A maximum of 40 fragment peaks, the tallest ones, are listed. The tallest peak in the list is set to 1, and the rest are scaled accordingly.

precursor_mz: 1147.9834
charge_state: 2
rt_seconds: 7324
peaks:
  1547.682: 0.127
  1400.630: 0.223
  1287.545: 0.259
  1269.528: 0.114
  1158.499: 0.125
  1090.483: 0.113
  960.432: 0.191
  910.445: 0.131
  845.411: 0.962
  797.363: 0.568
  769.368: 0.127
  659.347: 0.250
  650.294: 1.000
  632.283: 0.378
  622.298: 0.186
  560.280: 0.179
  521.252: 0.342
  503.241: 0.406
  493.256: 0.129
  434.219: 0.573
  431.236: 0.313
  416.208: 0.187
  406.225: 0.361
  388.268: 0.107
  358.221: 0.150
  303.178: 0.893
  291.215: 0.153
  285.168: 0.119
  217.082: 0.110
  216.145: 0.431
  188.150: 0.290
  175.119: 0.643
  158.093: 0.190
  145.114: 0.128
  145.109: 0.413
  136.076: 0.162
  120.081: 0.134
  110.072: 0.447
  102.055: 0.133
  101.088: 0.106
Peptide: [+144.1021]-ASMSEFLES[+79.9663]EDGEVEQQR
Estimated probability: 99%
Modifications: an iTRAQ 4-plex tag on the N-terminus and phosphorylation on S9; Calculated mass: 2293.9532 Da; Bond coverage: 13 of 17; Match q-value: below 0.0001; Protein match: Polycomb protein Suz12 (Suz12, Q80U70); Measured neutral mass: 2293.952 Da
Ion assignments: E immonium at 102.055; F immonium at 120.081; cleaved tag at 145.109; y1-NH3+ at 158.093; y1+ at 175.119; a1+ at 188.150; b1+ at 216.145; int. SE at 217.082; b2-H2O+ at 285.168; b2+ at 303.178; a3+ at 406.225; b3-H2O+ at 416.208; y3+ at 431.236; b3+ at 434.219; a4+ at 493.256; b4-H2O+ at 503.241; b4+ at 521.252; y4+ at 560.280; a5+ at 622.298; b5-H2O+ at 632.283; b5+ at 650.294; y5+ at 659.347; a6+ at 769.368; b6+ at 797.363; y7+ at 845.411; b7+ at 910.445; y8+ at 960.432; y10-H3PO4+ at 1158.499; y11-H3PO4+ at 1287.545; y12-H3PO4+ at 1400.630

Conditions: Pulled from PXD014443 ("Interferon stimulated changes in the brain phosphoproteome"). Organism of origin: Mus musculus. Experimental condition: material: primary astrocytes; extract: singly phosphorylated peptides; fraction: 2. Proteins were digested with trypsin. Data acquired on Q Exactive.